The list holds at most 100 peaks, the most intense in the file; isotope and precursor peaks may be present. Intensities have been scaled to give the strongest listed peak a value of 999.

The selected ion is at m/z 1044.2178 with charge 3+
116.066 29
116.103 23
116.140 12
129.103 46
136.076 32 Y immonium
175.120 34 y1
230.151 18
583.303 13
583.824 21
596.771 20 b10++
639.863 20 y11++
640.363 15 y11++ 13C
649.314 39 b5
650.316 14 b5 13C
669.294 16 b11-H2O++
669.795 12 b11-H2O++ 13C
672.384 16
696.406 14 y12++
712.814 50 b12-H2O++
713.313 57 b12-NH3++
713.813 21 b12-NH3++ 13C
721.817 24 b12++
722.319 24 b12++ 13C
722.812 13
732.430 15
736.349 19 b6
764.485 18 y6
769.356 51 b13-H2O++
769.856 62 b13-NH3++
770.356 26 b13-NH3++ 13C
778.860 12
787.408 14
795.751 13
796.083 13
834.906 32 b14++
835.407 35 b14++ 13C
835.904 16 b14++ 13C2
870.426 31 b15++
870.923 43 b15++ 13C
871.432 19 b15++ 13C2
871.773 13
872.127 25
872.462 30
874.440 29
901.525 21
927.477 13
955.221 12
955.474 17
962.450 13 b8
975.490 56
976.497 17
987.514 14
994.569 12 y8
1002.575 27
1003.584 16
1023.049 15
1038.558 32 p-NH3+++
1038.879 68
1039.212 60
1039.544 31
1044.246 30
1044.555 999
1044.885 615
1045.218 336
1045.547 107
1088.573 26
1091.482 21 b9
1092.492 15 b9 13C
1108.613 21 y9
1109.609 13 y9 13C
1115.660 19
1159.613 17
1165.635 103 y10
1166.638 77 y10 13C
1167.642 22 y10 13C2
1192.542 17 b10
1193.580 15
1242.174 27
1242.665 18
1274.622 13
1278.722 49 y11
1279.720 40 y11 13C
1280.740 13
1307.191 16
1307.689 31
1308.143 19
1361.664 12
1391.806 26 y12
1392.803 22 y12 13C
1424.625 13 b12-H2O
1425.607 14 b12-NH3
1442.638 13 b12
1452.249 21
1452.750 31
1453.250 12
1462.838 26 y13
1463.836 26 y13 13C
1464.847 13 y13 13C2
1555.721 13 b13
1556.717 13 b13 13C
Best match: RVFMDSPEETYSLLALIGNTEKYAVKR
P(correct): 0.99
Modified residues: none | Chemical formula: C140H224N36O43S | Monoisotopic mass: 3129.6169 Da | Precursor error: +4.7 ppm | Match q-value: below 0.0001

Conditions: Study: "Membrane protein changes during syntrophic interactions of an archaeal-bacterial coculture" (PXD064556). The study's record names Nitratidesulfovibrio vulgaris str. Hildenborough and Methanococcus maripaludis S2. The sample: treatment: monoculture; material: whole cells; medium: CCMA medium, anaerobic, 37 °C; time: stationary phase. The protease here was trypsin. MS/MS on Orbitrap Exploris 480, fragmentation by HCD.